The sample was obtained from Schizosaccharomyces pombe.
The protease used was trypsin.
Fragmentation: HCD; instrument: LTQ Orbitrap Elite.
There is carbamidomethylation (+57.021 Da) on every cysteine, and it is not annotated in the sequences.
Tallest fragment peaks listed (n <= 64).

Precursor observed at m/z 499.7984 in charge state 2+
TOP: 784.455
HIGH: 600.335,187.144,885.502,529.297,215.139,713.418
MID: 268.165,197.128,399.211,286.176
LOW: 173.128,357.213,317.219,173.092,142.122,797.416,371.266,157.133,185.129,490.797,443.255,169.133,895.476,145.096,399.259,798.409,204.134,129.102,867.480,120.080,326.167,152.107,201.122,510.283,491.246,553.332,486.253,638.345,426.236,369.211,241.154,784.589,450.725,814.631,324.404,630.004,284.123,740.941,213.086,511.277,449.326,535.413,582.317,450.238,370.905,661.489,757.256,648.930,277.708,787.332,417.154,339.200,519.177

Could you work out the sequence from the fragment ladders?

Precursor m/z = 499.7984, charge = 2+, neutral mass = 997.582 Da.

y-ion ladder, read starting at the C-terminus, from H2O plus a proton (19.018):
y2 204.134: +185.116 = maybe G + K; order not shown
y3 317.219: +113.085 = L/I
y5 529.297: +212.078 = maybe D + P; order not shown
y6 600.335: +71.038 = A
y7 713.418: +113.083 = L/I
y8 784.455: +71.037 = A
y9 885.502: +101.047 = T
The whole peptide (MH+) lies 113.09 above the last y ion, matching L/I

b-ion series, N-terminus onward, starting at 1.007 (a proton):
b2 215.139: +214.132 = maybe L/I + T; order not shown
b3 286.176: +71.037 = A
b4 399.259: +113.083 = L/I

So far the sequence reads LTALA<212.078>L<185.116>, with masses in place of the unread parts. L = Leu or Ile.

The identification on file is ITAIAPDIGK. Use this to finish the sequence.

- PD: calculated 212.080, observed 212.078
- GK: calculated 185.116, observed 185.116
Whole peptide: calculated 997.581 Da, measured 997.582.

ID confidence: confident
Assignments:
y1-H2O	129.102
int(TA-CO)	145.096
int(AI-CO)	157.133
int(TA)	173.092
int(AI)	185.129
a2	187.144
b2-H2O	197.128
y2	204.134
int(PD)	213.086
b2	215.139
b3-H2O	268.165
int(APD)	284.123
b3	286.176
y3	317.219
y7²⁺	357.213
a4	371.266
b4	399.259
y9²⁺	443.255
p-H2O²⁺	490.797
y5	529.297
y6	600.335
y7	713.418
y8	784.455
y9	885.502